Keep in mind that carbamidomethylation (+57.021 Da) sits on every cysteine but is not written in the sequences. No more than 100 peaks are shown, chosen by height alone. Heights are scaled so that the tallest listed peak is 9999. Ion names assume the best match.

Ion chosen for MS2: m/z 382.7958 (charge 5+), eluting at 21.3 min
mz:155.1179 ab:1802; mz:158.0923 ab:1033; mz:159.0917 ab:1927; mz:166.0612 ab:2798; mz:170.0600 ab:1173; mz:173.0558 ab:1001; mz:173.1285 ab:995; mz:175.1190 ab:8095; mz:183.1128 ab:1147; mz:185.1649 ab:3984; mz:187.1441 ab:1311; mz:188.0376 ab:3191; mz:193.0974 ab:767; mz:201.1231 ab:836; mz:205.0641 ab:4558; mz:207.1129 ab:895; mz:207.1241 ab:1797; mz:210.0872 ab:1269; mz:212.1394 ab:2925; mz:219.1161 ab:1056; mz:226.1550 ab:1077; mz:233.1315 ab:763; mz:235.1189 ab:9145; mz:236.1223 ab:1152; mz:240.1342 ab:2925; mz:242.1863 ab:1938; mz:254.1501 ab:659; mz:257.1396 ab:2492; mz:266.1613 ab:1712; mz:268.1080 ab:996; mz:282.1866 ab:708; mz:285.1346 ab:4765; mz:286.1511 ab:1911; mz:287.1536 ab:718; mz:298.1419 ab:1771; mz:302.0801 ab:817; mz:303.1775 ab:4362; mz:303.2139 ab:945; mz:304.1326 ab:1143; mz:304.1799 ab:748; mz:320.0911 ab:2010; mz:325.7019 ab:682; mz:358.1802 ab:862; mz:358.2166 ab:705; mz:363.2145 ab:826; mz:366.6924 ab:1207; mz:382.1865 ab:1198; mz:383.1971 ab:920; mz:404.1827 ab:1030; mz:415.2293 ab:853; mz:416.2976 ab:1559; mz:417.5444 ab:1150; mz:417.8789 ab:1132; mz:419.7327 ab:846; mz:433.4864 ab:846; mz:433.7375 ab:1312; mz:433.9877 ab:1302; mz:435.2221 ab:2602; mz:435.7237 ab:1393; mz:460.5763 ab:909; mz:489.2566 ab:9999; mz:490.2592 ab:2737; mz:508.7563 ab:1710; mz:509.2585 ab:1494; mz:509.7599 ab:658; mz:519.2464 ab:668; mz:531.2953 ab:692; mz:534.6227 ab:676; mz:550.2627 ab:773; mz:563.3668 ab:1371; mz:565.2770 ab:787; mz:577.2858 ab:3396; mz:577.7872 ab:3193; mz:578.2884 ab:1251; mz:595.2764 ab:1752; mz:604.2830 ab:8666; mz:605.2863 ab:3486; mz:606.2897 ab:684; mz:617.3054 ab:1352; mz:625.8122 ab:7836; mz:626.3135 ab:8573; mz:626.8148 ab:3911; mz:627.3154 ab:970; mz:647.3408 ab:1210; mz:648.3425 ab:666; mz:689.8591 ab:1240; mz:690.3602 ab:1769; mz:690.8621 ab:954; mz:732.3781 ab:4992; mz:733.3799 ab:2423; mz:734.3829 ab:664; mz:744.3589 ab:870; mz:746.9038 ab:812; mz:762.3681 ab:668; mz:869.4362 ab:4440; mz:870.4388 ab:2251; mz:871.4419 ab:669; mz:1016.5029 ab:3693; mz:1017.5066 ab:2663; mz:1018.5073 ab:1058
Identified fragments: y1-NH3 158.09, immonium W 159.09, b2 173.06, y1 175.12, internal GM[+15.9949] 205.06, internal PH-CO 207.12, internal KP 226.16, internal PH 235.12, internal PH isotope 236.12, internal LK 242.19, internal HF-CO 257.14, internal HK 266.16, internal HF 285.13, y2-NH3 286.15, y2-NH3 isotope 287.15, b3-H2O 302.08, y2 303.18, internal GM[+15.9949]V 304.13, y2 isotope 304.18, b3 320.09, y5-NH3++ 358.18, internal KPH 363.21, y5++ 366.69, internal PHF 382.19, y9+++ 417.54, y9+++ isotope 417.88, y6++ 435.22, y6++ isotope 435.72, y3 489.26, y3 isotope 490.26, y7++ 508.76, y7++ isotope 509.26, y7++ 2nd isotope 509.76, internal PHFH 519.25, y8++ 577.29, y8++ isotope 577.79, y8++ 2nd isotope 578.29, y4 604.28, y4 isotope 605.29, y4 2nd isotope 606.29, y9++ 625.81, y9++ isotope 626.31, y9++ 2nd isotope 626.81, y9++ 3rd isotope 627.32, internal PHFHK 647.34, internal PHFHK isotope 648.34, y10++ 689.86, y10++ isotope 690.36, y10++ 2nd isotope 690.86, y5 732.38, y5 isotope 733.38, y5 2nd isotope 734.38, internal PHFHKD 762.37, y6 869.44, y6 isotope 870.44, y6 2nd isotope 871.44, y7 1016.50, y7 isotope 1017.51, y7 2nd isotope 1018.51
Peptide candidates:
1) N[+0.9840]GM[+15.9949]VLKPHFHKDWQR, 0.95
PTMs: deamidation on N1 and oxidation on M3; Elemental formula: C86H128N26O22S; Calculated mass: 1908.9417 Da; Share of listed intensity explained: 74%; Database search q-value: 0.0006; Protein match: Large ribosomal subunit protein eL13 (RPL13, P26373); Position in protein: 6-20; Protein's organism: Homo sapiens; Order not fixed by the main ion series: N1-G2, V4-L5

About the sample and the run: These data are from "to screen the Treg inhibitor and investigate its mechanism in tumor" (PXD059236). This one is from Homo sapiens. Peptides were produced with trypsin as the protease. Instrument used: Orbitrap Fusion Lumos. Fragmentation used: HCD.